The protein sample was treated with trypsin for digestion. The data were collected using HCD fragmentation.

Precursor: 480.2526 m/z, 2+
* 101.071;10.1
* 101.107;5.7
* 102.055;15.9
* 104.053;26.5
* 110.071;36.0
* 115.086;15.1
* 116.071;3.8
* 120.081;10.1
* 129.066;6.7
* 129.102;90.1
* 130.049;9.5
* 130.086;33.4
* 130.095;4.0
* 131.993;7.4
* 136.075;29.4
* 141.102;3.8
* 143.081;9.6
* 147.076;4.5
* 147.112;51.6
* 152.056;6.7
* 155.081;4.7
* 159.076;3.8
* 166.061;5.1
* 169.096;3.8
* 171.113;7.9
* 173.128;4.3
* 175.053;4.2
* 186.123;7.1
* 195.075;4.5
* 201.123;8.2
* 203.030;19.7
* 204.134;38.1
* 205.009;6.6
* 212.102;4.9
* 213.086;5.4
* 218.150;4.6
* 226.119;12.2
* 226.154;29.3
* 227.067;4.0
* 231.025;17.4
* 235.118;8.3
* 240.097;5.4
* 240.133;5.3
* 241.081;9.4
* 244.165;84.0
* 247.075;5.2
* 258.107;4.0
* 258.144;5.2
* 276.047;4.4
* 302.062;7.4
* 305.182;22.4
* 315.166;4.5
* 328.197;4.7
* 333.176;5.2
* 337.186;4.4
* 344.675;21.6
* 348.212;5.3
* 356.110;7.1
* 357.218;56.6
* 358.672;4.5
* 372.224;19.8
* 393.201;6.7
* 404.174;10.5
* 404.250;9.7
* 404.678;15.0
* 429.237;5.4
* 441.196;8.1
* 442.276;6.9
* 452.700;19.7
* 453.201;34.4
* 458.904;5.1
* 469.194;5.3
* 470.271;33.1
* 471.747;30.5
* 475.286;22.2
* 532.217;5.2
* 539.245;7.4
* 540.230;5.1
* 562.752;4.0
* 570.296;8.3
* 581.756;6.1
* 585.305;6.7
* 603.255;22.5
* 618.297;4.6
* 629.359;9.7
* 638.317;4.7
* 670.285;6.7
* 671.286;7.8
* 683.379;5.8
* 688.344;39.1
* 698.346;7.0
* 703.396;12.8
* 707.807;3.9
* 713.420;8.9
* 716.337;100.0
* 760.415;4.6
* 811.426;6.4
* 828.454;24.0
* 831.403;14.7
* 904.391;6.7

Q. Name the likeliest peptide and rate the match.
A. MDERALPK
Confidence in the match: 99%

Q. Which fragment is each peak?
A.
101.107  imm. K
102.055  imm. E
104.053  imm. M
129.102  y1-H2O
130.086  y1-NH3
147.112  y1
226.154  y2-H2O
244.165  y2
247.075  b2
348.212  y6-H2O++
357.218  y6++
358.672  b6++
470.271  ERAL internal
532.217  b4
603.255  b5
688.344  a6
716.337  b6
811.426  y7-NH3
828.454  y7

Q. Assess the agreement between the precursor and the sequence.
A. The mass error is 0.0 ppm, as the calculated m/z is 480.2526.

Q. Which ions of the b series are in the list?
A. b2, b4, b5 and b6.

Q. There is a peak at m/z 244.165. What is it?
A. Assignment for m/z 244.165: y2, i.e. the last 2 residues (PK), charge 1+.

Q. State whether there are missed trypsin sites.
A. 1, namely after R4.